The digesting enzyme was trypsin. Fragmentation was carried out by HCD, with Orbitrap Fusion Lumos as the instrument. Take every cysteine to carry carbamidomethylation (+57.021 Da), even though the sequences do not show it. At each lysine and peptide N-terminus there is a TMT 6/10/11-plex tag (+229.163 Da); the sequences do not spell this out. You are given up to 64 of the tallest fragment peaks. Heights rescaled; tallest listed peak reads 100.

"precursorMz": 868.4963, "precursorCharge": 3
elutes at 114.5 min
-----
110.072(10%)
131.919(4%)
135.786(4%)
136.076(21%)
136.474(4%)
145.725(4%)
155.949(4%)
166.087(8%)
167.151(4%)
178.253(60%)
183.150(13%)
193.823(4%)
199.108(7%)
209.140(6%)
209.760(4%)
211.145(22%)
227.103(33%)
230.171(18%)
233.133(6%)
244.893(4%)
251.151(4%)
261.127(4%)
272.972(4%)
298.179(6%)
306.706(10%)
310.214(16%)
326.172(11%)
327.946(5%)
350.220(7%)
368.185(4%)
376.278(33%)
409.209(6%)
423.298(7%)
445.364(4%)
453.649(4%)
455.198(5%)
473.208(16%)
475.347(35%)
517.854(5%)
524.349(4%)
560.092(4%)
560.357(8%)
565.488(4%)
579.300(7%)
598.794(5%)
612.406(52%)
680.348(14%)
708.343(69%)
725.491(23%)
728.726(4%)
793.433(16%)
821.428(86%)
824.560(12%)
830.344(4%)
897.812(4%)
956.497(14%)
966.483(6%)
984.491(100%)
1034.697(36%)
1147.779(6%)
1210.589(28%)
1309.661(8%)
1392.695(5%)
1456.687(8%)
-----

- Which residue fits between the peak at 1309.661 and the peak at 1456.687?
  The difference is 147.026, which corresponds to methionine (M) with oxidation, residue mass 147.035.

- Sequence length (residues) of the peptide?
  Residues: 18.

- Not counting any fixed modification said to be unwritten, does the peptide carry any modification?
  Yes, it is modified: oxidation on M10.

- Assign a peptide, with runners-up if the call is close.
  EGYEIYPEVM[Oxidation]IPLVIHVK
P(correct): 0.99
Other possibilities: none

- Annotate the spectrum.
  b6 984.491 | b5 821.428 | b4 708.343 | y3 612.406 | y7 1034.697 | y2 475.347 | y1 376.278 | internal PE 227.103 | b8 1210.589 | y4 725.491 | internal IP 211.145 | imm(Y) 136.076 | cleaved tag 230.171 | a5 793.433 | internal PEVM[Oxidation] 473.208 | internal PLV 310.214 | a6 956.497 | a4 680.348 | internal IP-CO 183.150 | y5 824.560 | internal PEV 326.172 | y3++ 306.706 | imm(H) 110.072 | b9 1309.661 | b10 1456.687 | internal PLVIH 560.357 | b3 579.300 | internal IPLV 423.298 | internal VIH 350.220 | internal PE-CO 199.108 | y8 1147.779 | b6-H2O 966.483 | b10-CH4SO 1392.695 | y7++ 517.854 | internal IH 251.151 | internal YP 261.127